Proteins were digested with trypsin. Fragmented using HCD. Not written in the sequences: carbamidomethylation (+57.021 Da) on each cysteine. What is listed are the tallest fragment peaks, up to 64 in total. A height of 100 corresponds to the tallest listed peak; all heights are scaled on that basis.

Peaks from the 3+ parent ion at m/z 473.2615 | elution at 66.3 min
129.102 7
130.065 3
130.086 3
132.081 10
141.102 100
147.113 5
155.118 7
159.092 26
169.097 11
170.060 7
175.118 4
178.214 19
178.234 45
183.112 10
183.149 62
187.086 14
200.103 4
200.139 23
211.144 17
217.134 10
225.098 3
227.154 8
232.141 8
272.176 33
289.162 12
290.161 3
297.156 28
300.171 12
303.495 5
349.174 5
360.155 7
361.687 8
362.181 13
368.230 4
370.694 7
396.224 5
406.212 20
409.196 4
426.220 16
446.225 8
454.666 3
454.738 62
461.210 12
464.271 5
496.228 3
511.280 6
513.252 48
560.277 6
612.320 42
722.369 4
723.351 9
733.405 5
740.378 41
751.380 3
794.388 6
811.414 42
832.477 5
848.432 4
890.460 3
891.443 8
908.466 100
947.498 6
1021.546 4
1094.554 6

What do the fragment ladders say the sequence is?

The precursor is at m/z 473.2615, its charge is 3+, and its neutral mass is 1416.763 Da.

y-ion ladder, read starting at the C-terminus, from H2O plus a proton (19.018):
y1 175.118: +156.100 = R
y2 232.141: +57.023 = G
y3 289.162: +57.021 = G
y4 426.220: +137.058 = H
y5 513.252: +87.032 = S
y6 612.320: +99.068 = V
y7 740.378: +128.058 = Q
y8 811.414: +71.036 = A
y9 908.466: +97.052 = P
y10 1021.546: +113.080 = L/I
End of the y ladder to MH+: 396.22 = an unassigned stretch

Sequence with mass gaps: (396.22 Da)LPAQVSHGGR. L = Leu or Ile.

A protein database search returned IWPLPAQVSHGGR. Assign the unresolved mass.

Gap 396.22 -> IWP (396.216)
Its calculated mass is 1416.763 Da, and the precursor gives 1416.763.

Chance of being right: 99%
Fragment assignments:
m/z 175.12: y1
m/z 232.14: y2
m/z 289.16: y3
m/z 426.22: y4
m/z 513.25: y5
m/z 612.32: y6
m/z 740.38: y7
m/z 370.69: y7^2
m/z 811.41: y8
m/z 406.21: y8^2
m/z 908.47: y9
m/z 454.74: y9^2
m/z 1021.55: y10
m/z 511.28: y10^2
m/z 300.17: b2
m/z 409.20: y4-NH3
m/z 496.23: y5-NH3
m/z 722.37: y7-H2O
m/z 723.35: y7-NH3
m/z 361.69: y7-H2O^2
m/z 362.18: y7-NH3^2
m/z 794.39: y8-NH3
m/z 890.46: y9-H2O
m/z 891.44: y9-NH3
m/z 446.23: y9-NH3^2
m/z 272.18: a2
m/z 141.10: int PA-CO
m/z 169.10: int PA
m/z 183.15: int PL-CO
m/z 200.10: int AQ
m/z 211.14: int PL
m/z 225.10: int SH
m/z 297.16: int PAQ
m/z 396.22: int PAQV
m/z 159.09: Imm-W